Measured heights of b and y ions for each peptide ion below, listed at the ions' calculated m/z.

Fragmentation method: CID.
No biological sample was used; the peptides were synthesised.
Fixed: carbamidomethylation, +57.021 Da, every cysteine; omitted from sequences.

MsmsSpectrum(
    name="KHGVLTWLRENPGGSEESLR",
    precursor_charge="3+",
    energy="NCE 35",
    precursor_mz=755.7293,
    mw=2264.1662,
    mz=[504.278, 665.821, 667.870, 716.396, 720.352, 722.363, 744.907, 815.403, 865.926, 881.455, 922.469, 931.448, 945.977, 972.003, 1000.513, 1045.491, 1069.043],
    int=[6, 6, 6, 33, 8, 6, 22, 8, 11, 3, 28, 8, 6, 19, 100, 6, 28],
    annotation=["y_4", "y_12^2+", "b_11^2+", "b_12^2+", "y_6", "y_13^2+", "b_13^2+", "y_14^2+", "y_15^2+", "b_16^2+", "y_16^2+", "y_9", "b_17^2+", "y_17^2+", "y_18^2+", "y_10", "y_19^2+"]
)

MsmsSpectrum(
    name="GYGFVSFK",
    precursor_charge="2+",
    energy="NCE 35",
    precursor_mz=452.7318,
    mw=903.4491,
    mz=[147.113, 221.092, 278.114, 294.181, 381.213, 424.221, 425.182, 480.282, 524.250, 611.282, 627.350, 684.372, 758.351],
    int=[2, 22, 6, 3, 12, 6, 12, 18, 8, 3, 10, 100, 2],
    annotation=["y_1", "b_2", "b_3", "y_2", "y_3", "y_7^2+", "b_4", "y_4", "b_5", "b_6", "y_5", "y_6", "b_7"]
)

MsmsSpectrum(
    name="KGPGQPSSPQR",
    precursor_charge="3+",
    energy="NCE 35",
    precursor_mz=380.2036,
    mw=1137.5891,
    mz=[200.619, 234.632, 244.135, 287.651, 303.178, 326.674, 336.177, 340.198, 370.190, 400.230, 468.257, 487.262, 671.347],
    int=[13, 33, 13, 20, 47, 100, 80, 7, 67, 60, 60, 60, 20],
    annotation=["y_3^2+", "b_5^2+", "y_4^2+", "y_5^2+", "y_2", "b_7^2+", "y_6^2+", "b_4", "b_8^2+", "y_3", "b_5", "y_4", "y_6"]
)